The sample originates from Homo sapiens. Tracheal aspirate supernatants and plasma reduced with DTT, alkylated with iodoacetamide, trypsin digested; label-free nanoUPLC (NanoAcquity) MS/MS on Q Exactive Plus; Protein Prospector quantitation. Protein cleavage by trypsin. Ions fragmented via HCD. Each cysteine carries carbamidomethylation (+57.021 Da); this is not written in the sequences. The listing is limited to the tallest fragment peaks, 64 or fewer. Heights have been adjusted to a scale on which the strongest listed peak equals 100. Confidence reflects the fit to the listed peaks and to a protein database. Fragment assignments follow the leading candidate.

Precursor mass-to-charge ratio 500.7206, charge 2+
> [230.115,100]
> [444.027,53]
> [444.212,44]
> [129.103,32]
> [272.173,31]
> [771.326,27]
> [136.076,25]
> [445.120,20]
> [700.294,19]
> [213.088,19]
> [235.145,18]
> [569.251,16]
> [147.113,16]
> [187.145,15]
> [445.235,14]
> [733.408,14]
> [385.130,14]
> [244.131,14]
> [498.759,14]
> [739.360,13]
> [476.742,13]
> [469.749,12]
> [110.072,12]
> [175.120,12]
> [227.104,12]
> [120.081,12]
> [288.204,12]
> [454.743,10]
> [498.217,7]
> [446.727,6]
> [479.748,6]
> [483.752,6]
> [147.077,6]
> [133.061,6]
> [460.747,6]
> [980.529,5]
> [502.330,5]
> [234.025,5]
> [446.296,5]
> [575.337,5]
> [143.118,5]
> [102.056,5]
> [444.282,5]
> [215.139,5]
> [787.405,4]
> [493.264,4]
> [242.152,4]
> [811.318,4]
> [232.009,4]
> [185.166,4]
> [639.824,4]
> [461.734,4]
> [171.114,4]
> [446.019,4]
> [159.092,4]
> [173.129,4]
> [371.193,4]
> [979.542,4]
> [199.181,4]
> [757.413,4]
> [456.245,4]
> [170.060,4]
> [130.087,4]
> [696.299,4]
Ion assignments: 133.061 is y1 +N, 230.115 is y2 +P, 385.130 is b3 +SCH, 498.217 is b4 +L, 569.251 is b5 +A, 700.294 is b6 +M, 771.326 is b7 +A, 213.088 is y2-NH3, 110.072 is H immonium
Match: SCHLAMAPN
Assignment confidence: 99%
Calculated mass: 999.4266 Da
Share of listed intensity explained: 28%
Backbone bonds with an ion: 6 of 8
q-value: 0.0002
Protein: Lactotransferrin (LTF, P02788)
Location: 607-615
Order not fixed by the main ion series: S1-H3